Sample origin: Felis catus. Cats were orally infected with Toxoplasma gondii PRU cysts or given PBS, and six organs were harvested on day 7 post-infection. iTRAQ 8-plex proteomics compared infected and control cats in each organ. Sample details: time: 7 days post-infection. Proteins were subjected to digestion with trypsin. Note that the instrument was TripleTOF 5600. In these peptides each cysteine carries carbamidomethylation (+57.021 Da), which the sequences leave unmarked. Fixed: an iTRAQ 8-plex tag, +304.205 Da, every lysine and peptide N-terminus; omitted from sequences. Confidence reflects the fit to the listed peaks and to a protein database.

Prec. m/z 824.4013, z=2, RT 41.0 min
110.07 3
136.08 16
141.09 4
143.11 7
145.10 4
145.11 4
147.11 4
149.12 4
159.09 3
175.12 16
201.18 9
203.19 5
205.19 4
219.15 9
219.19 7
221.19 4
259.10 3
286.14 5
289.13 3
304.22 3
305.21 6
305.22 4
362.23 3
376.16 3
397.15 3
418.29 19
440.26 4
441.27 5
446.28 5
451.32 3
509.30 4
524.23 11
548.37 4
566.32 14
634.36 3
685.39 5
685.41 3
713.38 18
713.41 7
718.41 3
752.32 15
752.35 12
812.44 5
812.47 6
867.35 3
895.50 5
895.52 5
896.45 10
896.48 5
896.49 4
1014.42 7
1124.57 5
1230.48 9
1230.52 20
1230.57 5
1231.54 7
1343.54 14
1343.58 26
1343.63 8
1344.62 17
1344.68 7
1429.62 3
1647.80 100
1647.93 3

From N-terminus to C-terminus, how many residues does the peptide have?
A total of 11 residues.

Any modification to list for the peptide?
Negative.

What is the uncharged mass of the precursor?
It comes to 1646.788 Da, via (m/z − 1.00728) × 2.

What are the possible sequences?
LSEFDVEMSMR
Estimated probability: 99%
Other possibilities: n/a

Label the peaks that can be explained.
175.12 y1+; 524.23 y4+; 752.35 y6+; 1014.42 y8+; 1230.52 y10+; 418.29 b1+; 896.48 b5+; 1124.57 b7+; 289.13 y2-NH3+; 376.16 y3-NH3+; 1647.80 parent+

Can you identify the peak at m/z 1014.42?
The peak at m/z 1014.42 comes from y8+, that is, the last 8 residues (FDVEMSMR), charge 1+.

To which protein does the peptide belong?
Thimet oligopeptidase (THOP1, A0ABI7YAK7), residues 104 to 114.